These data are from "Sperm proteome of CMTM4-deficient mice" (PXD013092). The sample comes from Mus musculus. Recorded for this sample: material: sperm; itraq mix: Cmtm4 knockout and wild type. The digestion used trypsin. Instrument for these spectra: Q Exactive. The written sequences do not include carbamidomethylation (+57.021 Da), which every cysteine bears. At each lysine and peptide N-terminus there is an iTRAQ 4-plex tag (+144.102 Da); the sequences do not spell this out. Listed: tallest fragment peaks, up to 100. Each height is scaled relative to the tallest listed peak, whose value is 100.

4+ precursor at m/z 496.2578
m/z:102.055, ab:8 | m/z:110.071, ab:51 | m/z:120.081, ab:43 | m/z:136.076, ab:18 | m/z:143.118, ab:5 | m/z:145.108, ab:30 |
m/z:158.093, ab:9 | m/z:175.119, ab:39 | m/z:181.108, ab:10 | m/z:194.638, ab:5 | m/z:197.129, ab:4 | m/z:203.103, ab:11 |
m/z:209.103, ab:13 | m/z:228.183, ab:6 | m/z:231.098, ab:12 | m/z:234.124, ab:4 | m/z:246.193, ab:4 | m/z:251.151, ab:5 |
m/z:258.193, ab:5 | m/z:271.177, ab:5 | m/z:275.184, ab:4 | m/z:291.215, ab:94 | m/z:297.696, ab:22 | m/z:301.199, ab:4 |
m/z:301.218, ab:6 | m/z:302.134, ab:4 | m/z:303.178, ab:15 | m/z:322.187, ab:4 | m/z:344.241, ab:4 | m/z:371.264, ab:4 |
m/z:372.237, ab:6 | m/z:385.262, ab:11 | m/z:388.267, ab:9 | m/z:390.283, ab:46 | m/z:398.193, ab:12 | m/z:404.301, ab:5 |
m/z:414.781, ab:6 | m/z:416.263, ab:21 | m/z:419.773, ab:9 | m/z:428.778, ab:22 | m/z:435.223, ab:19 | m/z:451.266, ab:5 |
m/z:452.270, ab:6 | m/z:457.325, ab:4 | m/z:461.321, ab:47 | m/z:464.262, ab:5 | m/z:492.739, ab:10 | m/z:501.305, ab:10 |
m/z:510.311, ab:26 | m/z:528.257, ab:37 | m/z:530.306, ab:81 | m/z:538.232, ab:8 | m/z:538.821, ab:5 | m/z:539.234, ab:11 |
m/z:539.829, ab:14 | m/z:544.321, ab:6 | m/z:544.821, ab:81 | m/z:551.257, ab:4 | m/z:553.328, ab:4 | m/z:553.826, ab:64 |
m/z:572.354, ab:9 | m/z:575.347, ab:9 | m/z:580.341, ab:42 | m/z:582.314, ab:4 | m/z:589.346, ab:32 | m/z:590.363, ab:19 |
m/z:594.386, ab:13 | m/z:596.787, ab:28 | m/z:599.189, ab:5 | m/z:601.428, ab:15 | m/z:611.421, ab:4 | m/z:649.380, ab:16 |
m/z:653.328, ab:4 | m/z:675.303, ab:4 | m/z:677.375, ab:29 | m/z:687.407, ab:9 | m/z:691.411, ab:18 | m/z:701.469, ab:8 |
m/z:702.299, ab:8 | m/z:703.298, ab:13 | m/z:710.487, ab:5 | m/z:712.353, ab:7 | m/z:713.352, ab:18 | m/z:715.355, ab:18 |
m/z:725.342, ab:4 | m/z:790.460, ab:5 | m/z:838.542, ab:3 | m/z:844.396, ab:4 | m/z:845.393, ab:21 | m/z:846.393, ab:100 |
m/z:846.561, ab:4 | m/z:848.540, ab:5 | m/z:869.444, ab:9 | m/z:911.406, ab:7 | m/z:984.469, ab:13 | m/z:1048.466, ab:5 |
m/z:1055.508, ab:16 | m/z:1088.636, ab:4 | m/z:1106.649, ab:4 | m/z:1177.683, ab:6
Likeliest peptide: GTINFLHADCDKFR
Confidence: 0.99
Modified residues: only the fixed ones
Chemical formula: C82[13C]6H136N24[15N]2O24S
Precursor mass error: -3.2 ppm
Matched intensity: 34%
Backbone bonds with an ion: 11 of 13
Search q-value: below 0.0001
Protein: Endoplasmic reticulum resident protein 44 (Erp44, Q9D1Q6)
Location: 292-305
Measured neutral mass: 1981.002 Da
Order not fixed by the main ion series: G1-T2, C10-D11
Annotation: 175.119 y1 +R, 322.187 y2 +F, 594.386 y3 +K, 297.696 y3^2, 869.444 y5 +CD, 435.223 y5^2, 984.469 y6 +D, 492.739 y6^2, 1055.508 y7 +A, 528.257 y7^2, 596.787 y8^2 +H, 398.193 y8^3, 653.328 y9^2 +L, 303.178 b2 +GT, 416.263 b3 +I, 530.306 b4 +N, 677.375 b5 +F, 790.460 b6 +L, 464.262 b7^2 +H, 158.093 y1-NH3, 275.184 a2, 388.267 a3, 649.380 a5, 110.071 H immonium, 120.081 F immonium, 145.108 tag ion